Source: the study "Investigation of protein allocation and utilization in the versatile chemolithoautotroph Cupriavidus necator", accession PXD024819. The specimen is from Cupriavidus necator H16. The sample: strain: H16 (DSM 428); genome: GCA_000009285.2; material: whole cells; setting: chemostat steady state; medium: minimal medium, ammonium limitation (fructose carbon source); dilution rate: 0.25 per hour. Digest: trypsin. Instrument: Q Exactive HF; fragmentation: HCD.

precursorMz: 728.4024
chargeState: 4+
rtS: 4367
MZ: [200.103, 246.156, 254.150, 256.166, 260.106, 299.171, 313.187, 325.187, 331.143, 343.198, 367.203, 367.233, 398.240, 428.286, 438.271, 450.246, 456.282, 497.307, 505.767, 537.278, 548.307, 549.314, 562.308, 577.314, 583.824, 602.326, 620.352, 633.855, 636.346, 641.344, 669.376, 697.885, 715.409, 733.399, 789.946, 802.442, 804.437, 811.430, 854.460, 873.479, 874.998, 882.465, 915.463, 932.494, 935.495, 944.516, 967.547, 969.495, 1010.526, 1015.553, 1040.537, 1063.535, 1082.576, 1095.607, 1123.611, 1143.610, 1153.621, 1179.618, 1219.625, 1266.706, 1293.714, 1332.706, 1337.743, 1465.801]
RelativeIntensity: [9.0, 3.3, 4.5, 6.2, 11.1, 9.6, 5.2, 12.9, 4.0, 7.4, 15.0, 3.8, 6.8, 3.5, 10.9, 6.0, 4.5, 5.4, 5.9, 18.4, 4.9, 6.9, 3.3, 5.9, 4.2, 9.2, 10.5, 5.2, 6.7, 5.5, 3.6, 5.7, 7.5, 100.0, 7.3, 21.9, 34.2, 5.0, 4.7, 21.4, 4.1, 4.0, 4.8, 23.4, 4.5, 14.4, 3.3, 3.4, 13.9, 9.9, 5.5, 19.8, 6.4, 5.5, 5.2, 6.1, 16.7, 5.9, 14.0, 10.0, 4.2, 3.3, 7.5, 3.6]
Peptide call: ALASIPSRDELIAQLLGVMQAPVSGFAR (prob. 65%) or ALASIPSRDELLAQLLGVMQAPVSGFAR (prob. 35%)
The I/L forms fit the peaks equally well.
Measured neutral mass: 2909.580 Da
Annotated peaks (best match): 246.16 y(2)+ +AR, 450.25 y(4)+ +GF, 537.28 y(5)+ +S, 636.35 y(6)+ +V, 733.40 y(7)+ +P, 367.20 y(7)++, 804.44 y(8)+ +A, 932.49 y(9)+ +Q, 1063.54 y(10)+ +M, 1219.63 y(12)+ +GV, 1332.71 y(13)+ +L, 256.17 b(3)+ +ALA, 343.20 b(4)+ +S, 456.28 b(5)+ +I, 1040.54 b(10)+, 1153.62 b(11)+ +L, 577.31 b(11)++, 1266.71 b(12)+ +I, 633.86 b(12)++, 1337.74 b(13)+ +A, 669.38 b(13)++, 1465.80 b(14)+ +Q, 789.95 b(15)++ +L, 875.00 b(17)++ +LG, 915.46 y(9)-NH3+, 325.19 b(4)-H2O+, 438.27 b(5)-H2O+, 428.29 a(5)+, 200.10 int. AQ, 260.11 int. MQ, 313.19 int. IAQ, 331.14 int. MQA